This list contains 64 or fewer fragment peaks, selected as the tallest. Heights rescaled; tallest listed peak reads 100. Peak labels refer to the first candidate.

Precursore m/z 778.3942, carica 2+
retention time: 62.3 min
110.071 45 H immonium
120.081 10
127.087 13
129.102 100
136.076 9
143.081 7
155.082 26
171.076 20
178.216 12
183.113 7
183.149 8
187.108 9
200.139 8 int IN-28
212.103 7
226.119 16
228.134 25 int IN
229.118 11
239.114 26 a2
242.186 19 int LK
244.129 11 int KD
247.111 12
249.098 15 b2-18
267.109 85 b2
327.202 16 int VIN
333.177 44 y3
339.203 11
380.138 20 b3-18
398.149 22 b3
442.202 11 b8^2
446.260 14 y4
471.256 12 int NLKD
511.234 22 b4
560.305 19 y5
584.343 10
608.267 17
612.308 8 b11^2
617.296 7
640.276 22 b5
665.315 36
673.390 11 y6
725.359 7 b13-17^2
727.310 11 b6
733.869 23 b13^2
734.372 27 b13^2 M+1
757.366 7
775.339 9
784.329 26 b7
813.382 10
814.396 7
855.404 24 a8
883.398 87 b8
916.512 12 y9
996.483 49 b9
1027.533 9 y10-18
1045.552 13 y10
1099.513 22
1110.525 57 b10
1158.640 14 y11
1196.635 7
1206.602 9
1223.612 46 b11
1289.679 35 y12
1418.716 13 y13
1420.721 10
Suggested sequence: HEMIESGVINLKDA, near certain, 99%
Error: +1.7 ppm
Share of listed intensity explained: 68%
Bonds covered: 12 of 13
From protein: ATP synthase F(1) complex subunit beta, mitochondrial (ATP5F1B, P06576)
Residues: 248-261
Neutral mass: 1554.774 Da
Residues the ladder does not order: K12-D13

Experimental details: Source species: Homo sapiens. Experimental condition: extract: HLA-I bound peptides (immunoprecipitation). Protease digestion: not performed. Acquisition details: instrument Orbitrap Fusion Lumos, fragmentation HCD.